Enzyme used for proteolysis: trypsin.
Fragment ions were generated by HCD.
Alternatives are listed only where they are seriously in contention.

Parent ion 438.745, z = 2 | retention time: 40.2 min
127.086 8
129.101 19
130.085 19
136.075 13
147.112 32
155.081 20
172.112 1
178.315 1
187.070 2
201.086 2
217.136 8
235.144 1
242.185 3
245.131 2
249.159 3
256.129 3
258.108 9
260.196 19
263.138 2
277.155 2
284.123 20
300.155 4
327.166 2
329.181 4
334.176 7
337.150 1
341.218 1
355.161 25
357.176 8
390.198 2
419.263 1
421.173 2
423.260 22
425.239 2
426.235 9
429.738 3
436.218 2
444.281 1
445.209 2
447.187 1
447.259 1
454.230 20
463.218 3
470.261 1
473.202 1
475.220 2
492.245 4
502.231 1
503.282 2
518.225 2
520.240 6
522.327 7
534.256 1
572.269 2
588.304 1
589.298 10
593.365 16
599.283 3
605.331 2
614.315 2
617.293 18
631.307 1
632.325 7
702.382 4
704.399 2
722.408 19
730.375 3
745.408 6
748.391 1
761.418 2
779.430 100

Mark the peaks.
y7 = 779.430, y1 = 147.112, b4 = 355.161, y3 = 423.260, b2 = 155.081, b5 = 454.230, b3 = 284.123, y6 = 722.408, y1-NH3 = 130.085, y2 = 260.196, y1-H2O = 129.101, b6 = 617.293, y5 = 593.365, immonium Y = 136.075, a6 = 589.298, int. GEA = 258.108, a5 = 426.235, a2 = 127.086, int. GEAV = 357.176, y4 = 522.327, int. AVY = 334.176, a7 = 702.382, int. EAV = 300.155, a3 = 256.129, int. EAVY = 463.218, b7 = 730.375, b6-H2O = 599.283, y2-H2O = 242.185, int. YL-CO = 249.159, p-H2O^2 = 429.738, b5-H2O = 436.218, y7-H2O = 761.418, int. GE = 187.070, int. VY = 263.138, int. EA = 201.086, y6-H2O = 704.399, int. YL = 277.155, a4 = 327.166, int. AVYL = 447.259, int. VY-CO = 235.144, b4-H2O = 337.150

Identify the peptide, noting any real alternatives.
1. PGEAVYLK | firm

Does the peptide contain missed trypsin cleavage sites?
The peptide contains none.

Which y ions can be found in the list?
y1, y2, y3, y4, y5, y6 and y7.

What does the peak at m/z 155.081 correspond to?
It is b2 at m/z 155.081: the first 2 residues (PG), charge 1+.